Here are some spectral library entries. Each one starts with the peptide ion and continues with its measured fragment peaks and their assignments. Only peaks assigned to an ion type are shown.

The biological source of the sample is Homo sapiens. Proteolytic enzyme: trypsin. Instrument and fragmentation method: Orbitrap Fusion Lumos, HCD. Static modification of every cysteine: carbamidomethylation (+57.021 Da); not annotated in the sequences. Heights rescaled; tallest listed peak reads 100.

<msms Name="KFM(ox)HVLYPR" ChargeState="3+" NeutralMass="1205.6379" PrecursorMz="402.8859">
<x>784.441 647.386 560.267 548.320 496.268 435.234 392.725 280.635 272.172 255.145 175.119 136.076 120.081</x>
<ab>11 22 27 84 15 48 19 11 30 14 100 97 50</ab>
<assignment>"y_6" "y_5" "b_4" "y_4" "b_4-CH4SO" "y_3" "y_6^2" "b_4^2" "y_2" "y_2-NH3" "y_1" "imm. Y" "imm. F"</assignment>
</msms>
Match confidence: 99%